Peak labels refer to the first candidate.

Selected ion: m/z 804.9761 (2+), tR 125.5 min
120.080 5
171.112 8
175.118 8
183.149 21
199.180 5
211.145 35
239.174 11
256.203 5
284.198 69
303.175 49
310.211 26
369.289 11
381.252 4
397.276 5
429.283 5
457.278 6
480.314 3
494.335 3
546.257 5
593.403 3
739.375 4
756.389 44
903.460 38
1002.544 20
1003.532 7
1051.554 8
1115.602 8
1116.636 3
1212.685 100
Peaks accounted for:
m/z 120.080: imm. F
m/z 171.112: b2
m/z 175.118: y1
m/z 183.149: int. IP-CO
m/z 211.145: int. IP
m/z 256.203: a3
m/z 284.198: b3
m/z 303.175: y2
m/z 310.211: int. PLV
m/z 397.276: b4
m/z 457.278: int. PLVF
m/z 494.335: b5
m/z 546.257: y5
m/z 739.375: y7-NH3
m/z 756.389: y7
m/z 903.460: y8
m/z 1002.544: y9
m/z 1115.602: y10
m/z 1212.685: y11
Candidate: LGIIPLVFPLGADQR (prob. 99%)
Modified residues: none
Formula: C76H125N19O19
Calculated monoisotopic mass: 1607.9399 Da
Share of listed intensity explained: 88%
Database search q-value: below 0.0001
Protein: Schlafen family member 5 (Slfn5, A0A096MK60)
Protein's organism: Rattus norvegicus
Neutral mass: 1607.938 Da
Residues the ladder does not order: L1-G2, P9-L10, G11-D13

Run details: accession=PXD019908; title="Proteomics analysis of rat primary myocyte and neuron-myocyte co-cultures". Species: Rattus norvegicus. The protease here was trypsin. Instrument used: Q Exactive.